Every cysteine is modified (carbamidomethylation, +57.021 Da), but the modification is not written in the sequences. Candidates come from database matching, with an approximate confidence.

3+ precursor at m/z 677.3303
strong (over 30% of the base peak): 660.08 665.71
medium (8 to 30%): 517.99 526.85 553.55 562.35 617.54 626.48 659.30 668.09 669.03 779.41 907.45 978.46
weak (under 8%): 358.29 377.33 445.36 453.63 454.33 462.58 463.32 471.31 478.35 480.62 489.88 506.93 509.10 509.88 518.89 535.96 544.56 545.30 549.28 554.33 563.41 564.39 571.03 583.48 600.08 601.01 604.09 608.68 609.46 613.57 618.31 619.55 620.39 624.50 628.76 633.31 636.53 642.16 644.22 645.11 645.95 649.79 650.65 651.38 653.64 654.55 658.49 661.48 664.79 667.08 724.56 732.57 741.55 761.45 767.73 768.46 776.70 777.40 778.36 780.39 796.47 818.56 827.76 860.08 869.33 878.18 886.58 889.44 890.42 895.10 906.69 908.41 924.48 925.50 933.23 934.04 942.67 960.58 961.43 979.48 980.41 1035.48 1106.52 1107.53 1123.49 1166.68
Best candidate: QLTHTSQQQAQTEATTEK - very high
PTMs: none; Elemental formula: C82H136N26O34; Calculated monoisotopic mass: 2028.9712 Da; Precursor mass error: -1.1 ppm; Intensity explained: 39%; Backbone bonds with an ion: 7 of 17
Fragment ions: y4+ at 478.35; b9-H2O++ at 517.99; b9++ at 526.85; y5+ at 549.28; b10-H2O++ or y10++ at 553.55; b10++ at 562.35; b11-H2O++ or y11++ at 617.54; b11++ at 626.48; b12-H2O++ at 668.09; y7+ at 779.41; y7+ M+1 at 780.39; b7+ at 796.47; y8-H2O+ at 889.44; y8+ at 907.45; y8+ M+1 at 908.41; b8+ at 924.48; b8+ M+1 at 925.50; y9+ at 978.46; y9+ M+1 at 979.48; y10+ at 1106.52; y10+ M+1 at 1107.53; b10+ at 1123.49

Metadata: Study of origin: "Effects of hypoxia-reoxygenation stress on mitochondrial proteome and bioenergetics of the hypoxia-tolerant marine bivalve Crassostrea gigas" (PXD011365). This sample is of Magallana gigas origin. Conditions of this sample: material: gill mitochondria; extract: phosphoprotein-enriched mitochondrial proteins. Proteins were cut into peptides with trypsin. Tandem mass spectra were obtained by CID. Expect fragment mass errors of up to 0.5 m/z.